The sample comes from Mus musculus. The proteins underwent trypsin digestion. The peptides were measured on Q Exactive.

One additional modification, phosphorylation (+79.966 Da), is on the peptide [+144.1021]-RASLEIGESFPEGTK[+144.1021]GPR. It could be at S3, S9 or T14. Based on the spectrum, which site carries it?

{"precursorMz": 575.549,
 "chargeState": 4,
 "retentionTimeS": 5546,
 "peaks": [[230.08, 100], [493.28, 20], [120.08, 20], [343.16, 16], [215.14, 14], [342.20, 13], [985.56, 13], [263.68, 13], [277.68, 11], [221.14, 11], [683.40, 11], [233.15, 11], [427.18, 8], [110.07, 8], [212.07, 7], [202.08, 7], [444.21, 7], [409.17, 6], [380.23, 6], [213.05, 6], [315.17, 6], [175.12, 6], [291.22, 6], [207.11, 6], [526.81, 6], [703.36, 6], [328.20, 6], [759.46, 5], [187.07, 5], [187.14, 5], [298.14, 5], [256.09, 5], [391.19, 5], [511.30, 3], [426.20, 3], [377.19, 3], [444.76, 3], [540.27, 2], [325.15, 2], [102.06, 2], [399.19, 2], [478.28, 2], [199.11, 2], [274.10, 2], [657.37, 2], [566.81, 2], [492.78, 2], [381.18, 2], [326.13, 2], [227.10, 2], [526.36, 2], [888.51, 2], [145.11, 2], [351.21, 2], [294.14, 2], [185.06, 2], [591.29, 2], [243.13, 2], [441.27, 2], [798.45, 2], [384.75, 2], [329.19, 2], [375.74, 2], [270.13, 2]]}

What is seen for b3^2+ at 270.13, b5^2+ at 391.19 and y12^2+ at 703.36 fits S3 and does not fit S9. The signal assigned to y6^2+ at 380.23, y8^2+ at 493.28 and y8 at 985.56 is compatible with S3 and not with T14. Localized to S3: [+144.1021]-RAS[+79.9663]LEIGESFPEGTK[+144.1021]GPR.

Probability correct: 99%
Fragment matches: 175.12 (y1 +R), 329.19 (y3 +GP), 759.46 (y6 +GTK[+144.1021]), 380.23 (y6^2+), 888.51 (y7 +E), 444.76 (y7^2+), 985.56 (y8 +P), 493.28 (y8^2+), 566.81 (y9^2+ +F), 703.36 (y12^2+ +GES), 270.13 (b3^2+ +[+144.1021]-RAS[+79.9663]), 391.19 (b5^2+ +LE), 441.27 (b3-H3PO4), 221.14 (b3-H3PO4^2+), 277.68 (b4-H3PO4^2+), 683.40 (b5-H3PO4), 342.20 (b5-H3PO4^2+), 256.09 (int. GES-H2O), 274.10 (int. GES), 657.37 (int. PEGTK[+144.1021]), 102.06 (immonium E), 120.08 (immonium F), 145.11 (intact tag)